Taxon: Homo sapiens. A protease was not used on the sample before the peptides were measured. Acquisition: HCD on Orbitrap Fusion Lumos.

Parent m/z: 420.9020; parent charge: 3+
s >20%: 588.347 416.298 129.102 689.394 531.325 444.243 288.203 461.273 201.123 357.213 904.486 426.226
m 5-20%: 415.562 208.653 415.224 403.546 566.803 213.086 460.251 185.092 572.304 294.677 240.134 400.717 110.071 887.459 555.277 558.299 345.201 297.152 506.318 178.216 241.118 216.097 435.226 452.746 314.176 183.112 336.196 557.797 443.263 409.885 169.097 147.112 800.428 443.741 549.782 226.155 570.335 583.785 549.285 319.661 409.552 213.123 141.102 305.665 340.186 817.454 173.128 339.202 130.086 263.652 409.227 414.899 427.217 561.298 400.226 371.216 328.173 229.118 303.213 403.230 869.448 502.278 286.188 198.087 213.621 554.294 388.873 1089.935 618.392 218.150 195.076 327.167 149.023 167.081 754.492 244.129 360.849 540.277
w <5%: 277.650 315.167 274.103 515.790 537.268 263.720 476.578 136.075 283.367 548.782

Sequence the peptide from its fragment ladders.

The precursor at m/z 420.9020 with charge 3+ has a neutral mass of 1259.684 Da.

Stepping through the y ions from the C-terminus, beginning from water plus a proton (19.018):
y1 147.112: +128.094 = K
y2 303.213: +156.101 = R
y3 416.298: +113.085 = L/I
y4 531.325: +115.027 = D
y5 588.347: +57.022 = G
y6 689.394: +101.047 = T
y7 817.454: +128.060 = Q
y8 904.486: +87.032 = S
From the final y ion to the full peptide (MH+): 356.21 = a gap (residues unknown)

Starting from a proton (1.007), the b series reads from the N-terminus:
b(n) 357.213: +356.206 = a gap (residues unknown)
b(n) 444.243: +87.030 = S
b(n) 572.304: +128.061 = Q

These steps get as far as [gap 356.206]SQTGDLRK, leaving the gaps open. Each L may be isoleucine.

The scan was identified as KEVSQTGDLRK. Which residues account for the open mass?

- KEV: calculated 356.206, observed 356.206
Calculated mass 1259.683 Da; observed 1259.684 Da.

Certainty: 99%
Fragment matches: 129.102 y1-18, 130.086 y1-17, 147.112 y1, 198.087 int SQ-18, 201.123 int EV-28, 208.653 y3^2, 213.621 b4-18^2, 216.097 int SQ, 229.118 int EV, 240.134 b2-18, 241.118 b2-17, 274.103 int TGD, 277.650 b5-18^2, 286.188 y2-17, 294.677 y5^2, 303.213 y2, 315.167 int VSQ, 328.173 b6-18^2, 336.196 y6-18^2, 339.202 b3-18, 340.186 b3-17, 345.201 y6^2, 357.213 b3, 400.226 y7-18^2, 400.717 y7-17^2, 409.227 y7^2, 414.899 parent-18^3, 415.224 parent-17^3, 415.562 parent-17^3 M+1, 416.298 y3, 427.217 b4-17, 443.741 y8-18^2, 444.243 b4, 452.746 y8^2, 502.278 y9^2, 531.325 y4, 549.285 b10-17^2, 549.782 b10-17^2 M+1, 554.294 b5-18, 555.277 b5-17, 557.797 b10^2, 558.299 b10^2 M+1, 566.803 y10^2, 570.335 y5-18, 572.304 b5, 588.347 y5, 689.394 y6, 800.428 y7-17, 817.454 y7, 887.459 y8-17, 904.486 y8